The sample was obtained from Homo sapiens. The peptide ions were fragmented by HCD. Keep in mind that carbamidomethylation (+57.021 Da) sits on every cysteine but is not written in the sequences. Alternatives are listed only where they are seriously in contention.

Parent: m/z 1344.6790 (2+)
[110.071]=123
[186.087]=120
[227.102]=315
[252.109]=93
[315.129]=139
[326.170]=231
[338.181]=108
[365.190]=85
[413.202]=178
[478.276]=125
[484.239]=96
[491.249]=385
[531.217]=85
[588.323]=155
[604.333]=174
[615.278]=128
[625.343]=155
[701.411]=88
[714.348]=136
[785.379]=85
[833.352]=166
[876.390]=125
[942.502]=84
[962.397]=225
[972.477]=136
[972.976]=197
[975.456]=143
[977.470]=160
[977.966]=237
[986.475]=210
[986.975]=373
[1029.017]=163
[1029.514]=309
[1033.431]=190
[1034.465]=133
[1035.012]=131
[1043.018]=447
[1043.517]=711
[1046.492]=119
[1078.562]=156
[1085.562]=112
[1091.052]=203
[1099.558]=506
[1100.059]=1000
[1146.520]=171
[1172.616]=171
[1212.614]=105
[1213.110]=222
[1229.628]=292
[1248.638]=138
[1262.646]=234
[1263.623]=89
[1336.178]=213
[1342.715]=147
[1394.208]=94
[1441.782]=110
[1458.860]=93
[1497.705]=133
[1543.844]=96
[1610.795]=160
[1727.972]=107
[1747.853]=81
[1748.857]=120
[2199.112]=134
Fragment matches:
  491.25 y4
  604.33 y5 +L
  1078.56 y9
  1441.78 y12 +HLL
  186.09 b2 +NA
  315.13 b3 +E
  833.35 b7
  962.40 b8 +E
  1033.43 b9 +A
  1146.52 b10 +L
  1497.71 b13 +THL
  1610.80 b14 +L
  1747.85 b15 +H
  986.48 b17++ +SH
  1043.02 b18++ +L
  1099.56 b19++ +L
  1212.61 b21++ +PE
  531.22 b5-H2O
  615.28 b11-H2O++
  977.47 b17-H2O++
  977.97 b17-NH3++
  1091.05 b19-NH3++
  1336.18 prec-NH3++
  326.17 int PEV
  338.18 int LHS
  110.07 H immonium
  986.98 b17++ iso1
  1043.52 b18++ iso1
  1100.06 b19++ iso1
  1213.11 b21++ iso1
  1748.86 b15 iso1
Top candidate: NAEFSFHEALTHLLHSHLLPEVF
Conf.: 0.99
PTMs: none
Precursor mass error: -2.3 ppm
Share of listed intensity explained: 61%
Protein match: Polyunsaturated fatty acid lipoxygenase ALOX15B (ALOX15B, O15296)
Protein positions: 362-384
Protein's organism: Homo sapiens
Precursor neutral mass: 2687.343 Da
Stretches of unproven order: N1-A2, F4-H7, H12-L13, S16-H17, P20-E21, V22-F23